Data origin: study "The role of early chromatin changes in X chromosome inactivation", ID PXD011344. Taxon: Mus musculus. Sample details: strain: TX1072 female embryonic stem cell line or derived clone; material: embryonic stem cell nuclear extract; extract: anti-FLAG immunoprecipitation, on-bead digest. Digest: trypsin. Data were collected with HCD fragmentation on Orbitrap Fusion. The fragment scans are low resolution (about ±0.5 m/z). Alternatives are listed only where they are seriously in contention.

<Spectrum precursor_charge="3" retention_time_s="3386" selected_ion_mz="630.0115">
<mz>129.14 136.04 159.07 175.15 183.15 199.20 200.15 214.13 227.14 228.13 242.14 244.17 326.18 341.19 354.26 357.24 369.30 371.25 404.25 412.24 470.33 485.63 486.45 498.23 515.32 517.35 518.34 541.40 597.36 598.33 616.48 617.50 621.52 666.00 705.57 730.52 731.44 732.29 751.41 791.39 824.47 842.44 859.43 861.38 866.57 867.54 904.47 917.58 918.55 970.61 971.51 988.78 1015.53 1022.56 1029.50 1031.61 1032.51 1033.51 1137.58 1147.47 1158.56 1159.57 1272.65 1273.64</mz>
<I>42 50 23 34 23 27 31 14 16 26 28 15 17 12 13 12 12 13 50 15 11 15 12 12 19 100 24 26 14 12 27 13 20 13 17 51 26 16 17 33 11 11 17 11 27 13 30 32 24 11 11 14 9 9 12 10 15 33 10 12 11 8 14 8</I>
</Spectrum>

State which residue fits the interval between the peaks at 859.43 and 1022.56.
That is a gap of 163.13, so it matches tyrosine (Y) (residue mass 163.06).

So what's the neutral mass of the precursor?
1887.013 Da, which is the difference m/z − 1.00728 multiplied by 3.

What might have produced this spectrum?
#1 AKLVEPLDYENVITQR | near certain, 99%

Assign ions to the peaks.
517.35 y4; 730.52 y6; 136.04 Y immonium; 404.25 y3; 175.15 y1; 200.15 b2; 866.57 b8; 616.48 y5; 731.44 y6 isotope; 541.40 b5; 518.34 y4 isotope; 183.15 b2-NH3; 515.32 b9 2+; 859.43 y7; 751.41 b7; 412.24 b4; 1272.65 b11; 617.50 y5 isotope; 867.54 b8 isotope; 1029.50 b9; 1158.56 b10; 842.44 y7-NH3; 1137.58 y9; 1022.56 y8; 1273.64 b11 isotope; 1159.57 b10 isotope

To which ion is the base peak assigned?
Ion y4 is the peak at m/z 517.35: the last 4 residues (ITQR), charge 1+.

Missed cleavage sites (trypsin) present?
1, located after K2.

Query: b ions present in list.
b2, b4, b5, b7, b8, b9, b10 and b11.